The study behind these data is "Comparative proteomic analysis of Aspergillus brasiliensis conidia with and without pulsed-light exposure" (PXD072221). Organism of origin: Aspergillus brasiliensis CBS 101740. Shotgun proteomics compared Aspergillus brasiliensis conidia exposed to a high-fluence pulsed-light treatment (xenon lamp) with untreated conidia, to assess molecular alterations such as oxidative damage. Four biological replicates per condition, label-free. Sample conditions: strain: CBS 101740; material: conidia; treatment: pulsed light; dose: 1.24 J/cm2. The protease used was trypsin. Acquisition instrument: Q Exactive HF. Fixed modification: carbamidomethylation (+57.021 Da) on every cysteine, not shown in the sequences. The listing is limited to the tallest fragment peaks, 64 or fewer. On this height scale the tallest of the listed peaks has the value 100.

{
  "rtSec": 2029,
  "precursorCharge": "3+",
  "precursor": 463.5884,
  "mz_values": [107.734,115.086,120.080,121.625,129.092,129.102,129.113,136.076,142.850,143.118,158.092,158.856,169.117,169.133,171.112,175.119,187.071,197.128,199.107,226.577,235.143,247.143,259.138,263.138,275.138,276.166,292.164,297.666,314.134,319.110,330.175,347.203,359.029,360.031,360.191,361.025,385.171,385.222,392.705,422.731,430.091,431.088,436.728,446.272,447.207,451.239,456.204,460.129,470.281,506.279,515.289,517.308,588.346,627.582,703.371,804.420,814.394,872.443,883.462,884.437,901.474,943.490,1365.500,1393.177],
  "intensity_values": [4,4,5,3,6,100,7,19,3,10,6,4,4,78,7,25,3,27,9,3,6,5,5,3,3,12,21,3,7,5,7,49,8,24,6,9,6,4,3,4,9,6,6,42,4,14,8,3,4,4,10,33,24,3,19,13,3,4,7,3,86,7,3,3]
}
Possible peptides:
#1 PVYKPTDAAVATR, probability 99%
Modifications: none
Formula: C62H101N17O19
Calculated mass: 1387.7460 Da
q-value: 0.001
Protein: Transketolase (ASPBRDRAFT_194499, A0A1L9UPI5)
Position in protein: 347-359
Termini: one end was not made by the enzyme
Order not shown by the fragments: P1-V2
Peak labels:
129.113 imm. R
136.076 imm. Y
143.118 AV-CO internal
158.092 y1-NH3+
169.133 a2+
171.112 AV internal
175.119 y1+
187.071 DA internal
197.128 b2+
199.107 PT internal
235.143 VY-CO internal
259.138 y2-NH3+
263.138 VY internal
276.166 y2+
292.164 YK internal
314.134 PTD internal
330.175 y3-NH3+
347.203 y3+
360.191 b3+
385.171 PTDA internal
436.728 b8++
446.272 y4+
451.239 y9++
456.204 PTDAA internal
506.279 y10-H2O++
515.289 y10++
517.308 y5+
588.346 y6+
703.371 y7+
804.420 y8+
872.443 b8+
883.462 y9-H2O+
884.437 y9-NH3+
901.474 y9+
943.490 b9+